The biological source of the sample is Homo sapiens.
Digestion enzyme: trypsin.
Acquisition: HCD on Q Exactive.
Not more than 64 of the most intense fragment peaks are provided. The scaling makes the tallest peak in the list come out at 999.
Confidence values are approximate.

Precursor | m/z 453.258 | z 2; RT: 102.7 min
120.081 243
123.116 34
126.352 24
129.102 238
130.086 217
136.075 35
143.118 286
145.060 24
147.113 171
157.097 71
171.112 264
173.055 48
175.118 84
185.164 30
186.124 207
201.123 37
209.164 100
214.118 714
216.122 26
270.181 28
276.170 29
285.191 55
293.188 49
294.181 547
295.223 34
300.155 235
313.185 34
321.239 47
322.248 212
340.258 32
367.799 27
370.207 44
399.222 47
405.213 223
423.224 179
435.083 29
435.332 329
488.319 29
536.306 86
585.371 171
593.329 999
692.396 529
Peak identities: y5 593.329 | b2 214.118 | y2 294.181 | y6 692.396 | int GI-28 143.118 | int GI 171.112 | immonium F 120.081 | y1-18 129.102 | int GIE 300.155 | y3-18 405.213 | y1-17 130.086 | a2 186.124 | y3 423.224 | y1 147.113 | y4 536.306 | int VG 157.097 | a3 285.191 | int VGIE 399.222 | b4 370.207 | b3 313.185 | y2-18 276.170 | int LVG 270.181
Proposed sequence: (+43.01)-GLVGIEFK 0.85
Chemical formula: C42H68N10O12
Theoretical neutral mass: 904.5018 Da
Intensity explained: 80%
Backbone bonds with an ion: 6 of 7
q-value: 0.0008
Taxon: Homo sapiens
Stretches of unproven order: G1-L2